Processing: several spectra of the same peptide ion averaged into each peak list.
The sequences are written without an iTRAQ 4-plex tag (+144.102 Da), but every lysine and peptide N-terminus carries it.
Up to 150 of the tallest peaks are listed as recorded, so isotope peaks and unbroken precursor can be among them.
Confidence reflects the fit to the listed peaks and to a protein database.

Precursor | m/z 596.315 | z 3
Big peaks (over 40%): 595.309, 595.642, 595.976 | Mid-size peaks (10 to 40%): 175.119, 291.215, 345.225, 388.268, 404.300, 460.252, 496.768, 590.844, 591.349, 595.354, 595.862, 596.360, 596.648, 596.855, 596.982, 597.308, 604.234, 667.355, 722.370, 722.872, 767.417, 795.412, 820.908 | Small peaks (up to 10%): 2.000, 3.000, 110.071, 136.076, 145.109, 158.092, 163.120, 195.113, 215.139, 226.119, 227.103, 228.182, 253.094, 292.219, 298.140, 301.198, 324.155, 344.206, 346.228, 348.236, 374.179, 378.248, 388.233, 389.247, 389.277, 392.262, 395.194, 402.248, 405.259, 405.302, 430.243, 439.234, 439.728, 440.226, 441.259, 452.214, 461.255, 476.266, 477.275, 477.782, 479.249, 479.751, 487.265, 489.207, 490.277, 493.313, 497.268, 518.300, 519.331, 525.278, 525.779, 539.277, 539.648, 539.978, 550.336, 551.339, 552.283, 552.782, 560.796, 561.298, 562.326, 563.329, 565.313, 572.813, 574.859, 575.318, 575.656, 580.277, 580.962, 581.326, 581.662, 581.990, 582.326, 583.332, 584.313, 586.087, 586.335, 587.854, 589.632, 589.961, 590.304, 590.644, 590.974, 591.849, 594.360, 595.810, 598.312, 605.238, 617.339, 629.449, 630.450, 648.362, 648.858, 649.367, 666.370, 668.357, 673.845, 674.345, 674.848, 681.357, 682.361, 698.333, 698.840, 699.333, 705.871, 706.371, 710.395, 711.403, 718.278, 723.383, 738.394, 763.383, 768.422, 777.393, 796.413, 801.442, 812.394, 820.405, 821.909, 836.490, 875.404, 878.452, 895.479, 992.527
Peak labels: y(1) +R 175.119, y(3) +LG 345.225, y(4) +D 460.252, y(6) +LH 710.395, y(7) +G 767.417, y(8) +Q 895.479, y(9) +P 992.527, y(9)^2 496.768, y(10)^2 +G 525.278, y(11)^2 +A 560.796, y(13)^2 +PE 673.845, y(14)^2 +P 722.370, b(2) +AQ 344.206, b(3) +P 441.259, b(5) +PE 667.355, b(6) +A 738.394, b(7) +G 795.412, y(1)-NH3 158.092, y(8)-NH3 878.452, y(8)-H2O^2 439.234, y(8)-NH3^2 439.728, y(11)-NH3^2 552.283, int AGP 226.119, int PEA 298.140, int PPE 324.155, int PPEA 395.194, int QPPE 452.214, int PEAGPQ 580.277, imm H 110.071, intact tag 145.109, y(3) iso1 346.228, y(8)-NH3^2 iso1 440.226, y(4) iso1 461.255, y(9)^2 iso1 497.268, y(10)^2 iso1 525.779, y(11)-NH3^2 iso1 552.782, y(11)^2 iso1 561.298, b(5) iso1 668.357, y(13)^2 iso1 674.345, y(13)^2 iso2 674.848, y(6) iso1 711.403, y(14)^2 iso1 722.872, y(14)^2 iso2 723.383, y(7) iso1 768.422, b(7) iso1 796.413
Possible sequences:
* AQPPEAGPQGLHDLGR, probability 0.99
Monoisotopic mass: 1785.9244 Da
Residues whose order the peaks leave open: A1-Q2, P4-E5, L11-H12, L14-G15

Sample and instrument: Taxon: Plasmodium falciparum. These are HCD spectra.